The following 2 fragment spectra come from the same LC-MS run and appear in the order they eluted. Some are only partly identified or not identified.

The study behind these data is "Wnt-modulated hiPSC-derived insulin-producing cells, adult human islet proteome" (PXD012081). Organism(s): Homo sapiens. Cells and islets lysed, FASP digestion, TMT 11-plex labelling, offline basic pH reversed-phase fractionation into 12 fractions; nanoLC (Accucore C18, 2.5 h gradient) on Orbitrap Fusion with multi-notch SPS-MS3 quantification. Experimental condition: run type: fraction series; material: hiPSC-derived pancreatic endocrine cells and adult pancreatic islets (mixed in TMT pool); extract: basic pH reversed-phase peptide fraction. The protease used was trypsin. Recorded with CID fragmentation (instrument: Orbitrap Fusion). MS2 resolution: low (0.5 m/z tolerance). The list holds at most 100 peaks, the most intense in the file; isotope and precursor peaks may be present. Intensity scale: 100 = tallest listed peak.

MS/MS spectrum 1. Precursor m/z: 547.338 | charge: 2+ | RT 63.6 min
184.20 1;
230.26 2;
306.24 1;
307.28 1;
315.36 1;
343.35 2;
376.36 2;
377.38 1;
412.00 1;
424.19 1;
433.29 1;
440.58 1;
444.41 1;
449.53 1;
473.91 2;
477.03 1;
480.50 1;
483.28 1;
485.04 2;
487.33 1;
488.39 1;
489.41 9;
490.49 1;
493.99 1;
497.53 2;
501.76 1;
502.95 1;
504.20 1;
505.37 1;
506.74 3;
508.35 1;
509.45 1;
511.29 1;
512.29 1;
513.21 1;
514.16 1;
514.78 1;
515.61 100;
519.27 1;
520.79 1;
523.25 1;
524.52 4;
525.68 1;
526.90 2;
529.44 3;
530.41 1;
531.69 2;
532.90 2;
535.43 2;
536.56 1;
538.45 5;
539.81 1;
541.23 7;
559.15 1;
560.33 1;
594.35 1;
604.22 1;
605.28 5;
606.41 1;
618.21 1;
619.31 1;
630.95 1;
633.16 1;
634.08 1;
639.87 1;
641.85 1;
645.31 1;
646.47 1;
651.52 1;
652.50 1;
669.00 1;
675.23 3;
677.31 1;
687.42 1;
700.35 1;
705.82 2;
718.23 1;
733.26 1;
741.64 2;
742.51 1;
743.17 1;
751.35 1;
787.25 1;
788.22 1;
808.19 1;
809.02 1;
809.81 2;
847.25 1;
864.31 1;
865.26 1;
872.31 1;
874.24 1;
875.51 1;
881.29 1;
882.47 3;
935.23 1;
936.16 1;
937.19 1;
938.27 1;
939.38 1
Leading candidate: unidentified
Neutral mass: 1092.661 Da

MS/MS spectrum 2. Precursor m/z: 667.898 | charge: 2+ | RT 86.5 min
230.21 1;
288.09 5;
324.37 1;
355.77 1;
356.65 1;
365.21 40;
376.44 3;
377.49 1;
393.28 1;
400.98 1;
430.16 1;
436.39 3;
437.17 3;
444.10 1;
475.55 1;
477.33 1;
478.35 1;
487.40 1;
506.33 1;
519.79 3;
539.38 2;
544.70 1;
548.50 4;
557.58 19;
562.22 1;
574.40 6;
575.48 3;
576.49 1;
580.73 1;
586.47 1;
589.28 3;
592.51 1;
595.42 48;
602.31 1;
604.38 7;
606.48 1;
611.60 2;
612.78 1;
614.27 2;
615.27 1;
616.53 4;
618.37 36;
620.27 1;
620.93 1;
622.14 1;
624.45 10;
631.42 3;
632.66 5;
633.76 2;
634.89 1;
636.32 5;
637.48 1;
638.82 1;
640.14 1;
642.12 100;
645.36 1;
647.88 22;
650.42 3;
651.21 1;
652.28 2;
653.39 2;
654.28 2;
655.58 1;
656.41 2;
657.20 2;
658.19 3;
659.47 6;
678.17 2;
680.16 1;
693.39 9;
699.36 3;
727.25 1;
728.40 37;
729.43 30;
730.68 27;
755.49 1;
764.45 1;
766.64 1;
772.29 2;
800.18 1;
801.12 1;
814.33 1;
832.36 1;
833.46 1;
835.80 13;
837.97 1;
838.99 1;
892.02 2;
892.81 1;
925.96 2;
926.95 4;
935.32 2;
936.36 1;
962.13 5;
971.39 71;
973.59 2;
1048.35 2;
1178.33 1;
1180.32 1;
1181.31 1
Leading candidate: no peptide assigned
Neutral mass: 1333.781 Da